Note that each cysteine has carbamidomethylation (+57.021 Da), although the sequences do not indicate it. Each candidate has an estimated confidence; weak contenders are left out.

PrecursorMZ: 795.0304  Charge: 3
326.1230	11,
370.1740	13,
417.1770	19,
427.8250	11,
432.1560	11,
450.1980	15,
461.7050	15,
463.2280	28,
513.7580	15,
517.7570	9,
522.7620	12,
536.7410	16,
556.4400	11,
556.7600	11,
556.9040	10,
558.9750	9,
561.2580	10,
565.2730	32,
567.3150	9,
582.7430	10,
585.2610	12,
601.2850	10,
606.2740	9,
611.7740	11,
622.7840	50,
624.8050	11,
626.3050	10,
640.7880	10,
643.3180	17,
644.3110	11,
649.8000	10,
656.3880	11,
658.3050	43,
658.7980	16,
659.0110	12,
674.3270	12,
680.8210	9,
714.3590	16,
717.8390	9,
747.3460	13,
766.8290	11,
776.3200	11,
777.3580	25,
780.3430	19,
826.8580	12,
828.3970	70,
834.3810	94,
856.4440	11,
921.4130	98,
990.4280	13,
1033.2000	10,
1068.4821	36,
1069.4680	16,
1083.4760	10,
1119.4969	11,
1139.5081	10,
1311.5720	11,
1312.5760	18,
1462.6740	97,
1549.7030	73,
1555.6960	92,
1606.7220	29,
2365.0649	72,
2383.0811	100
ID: SRGPASSANPFGDAFSGPEM[+15.9949]WAK [near certain]
Error: -0.2 ppm; Bonds covered: 13 of 22; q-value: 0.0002; Neutral mass: 2382.069 Da; Order taken from the database: S1-S7, P18-M20, A22-K23
Peak annotations: internal SANP (370.1740); internal PFGD (417.1770); b10^2+ (463.2280); b12-NH3^2+ (556.7600); y10-H2O^2+ (561.2580); b12^2+ (565.2730); b13^2+ (622.7840); b7 (643.3180); b14-NH3^2+ (649.8000); b14^2+ (658.3050); b8 (714.3590); y6 (777.3580); y15-NH3^2+ (826.8580); b9 (828.3970); y7 (834.3810); y8 (921.4130); b20^2+ (990.4280); y9 (1068.4821); b21^2+ (1083.4760); y10 (1139.5081); y12 (1311.5720); b15 (1462.6740); b16 (1549.7030); y14 (1555.6960); b17 (1606.7220); precursor (2383.0811)

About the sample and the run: The sample comes from Nicotiana benthamiana. Recorded for this sample: material: leaf; treatment: TurboID-EYFP-p14 (bait); extract: streptavidin enrichment of biotinylated proteins; dose: 200 µM biotin; time: 40 h post-infiltration plus 6 h biotin; method: timsTOF Pro 2, DDA. Digestion protease: trypsin.